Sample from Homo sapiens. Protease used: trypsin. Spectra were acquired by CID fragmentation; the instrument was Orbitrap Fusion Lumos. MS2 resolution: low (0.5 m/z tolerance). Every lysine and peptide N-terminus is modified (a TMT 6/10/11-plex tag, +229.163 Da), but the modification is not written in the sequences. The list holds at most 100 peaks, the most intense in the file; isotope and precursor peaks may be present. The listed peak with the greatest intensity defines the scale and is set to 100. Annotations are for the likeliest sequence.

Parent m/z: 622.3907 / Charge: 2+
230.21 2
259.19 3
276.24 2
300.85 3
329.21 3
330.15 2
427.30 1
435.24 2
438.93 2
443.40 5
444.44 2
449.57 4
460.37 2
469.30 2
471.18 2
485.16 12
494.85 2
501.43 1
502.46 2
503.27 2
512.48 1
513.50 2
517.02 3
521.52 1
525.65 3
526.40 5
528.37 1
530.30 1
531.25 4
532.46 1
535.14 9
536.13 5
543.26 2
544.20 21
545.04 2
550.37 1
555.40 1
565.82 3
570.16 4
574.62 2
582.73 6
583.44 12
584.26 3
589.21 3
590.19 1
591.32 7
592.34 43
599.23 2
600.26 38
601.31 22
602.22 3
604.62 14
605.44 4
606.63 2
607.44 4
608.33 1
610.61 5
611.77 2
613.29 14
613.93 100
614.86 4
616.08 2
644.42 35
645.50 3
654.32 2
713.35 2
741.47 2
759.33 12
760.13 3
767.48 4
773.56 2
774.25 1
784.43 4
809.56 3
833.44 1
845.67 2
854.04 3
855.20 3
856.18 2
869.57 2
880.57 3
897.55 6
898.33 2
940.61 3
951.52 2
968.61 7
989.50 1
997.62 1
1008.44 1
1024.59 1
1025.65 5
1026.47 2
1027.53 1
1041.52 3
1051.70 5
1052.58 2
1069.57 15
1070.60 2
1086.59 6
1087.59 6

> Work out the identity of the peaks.
b2 (485.16) | y5 (531.25) | b8^2 (535.14) | b3-NH3 (583.44) | b3-NH3+i (584.26) | b3 (600.26) | p-H2O^2 (613.29) | y6 (644.42) | y6+i (645.50) | y7 (759.33) | b5-NH3 (767.48) | b5 (784.43) | b6-NH3 (880.57) | b7-NH3 (951.52) | b7 (968.61) | b8-H2O (1051.70) | b8 (1069.57) | b8+i (1070.60)

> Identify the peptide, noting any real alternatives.
VRDIAIATR, very high

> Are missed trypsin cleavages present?
After R2; 1 in total.

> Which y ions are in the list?
y5, y6 and y7.

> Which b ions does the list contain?
b2, b3, b5, b7 and b8.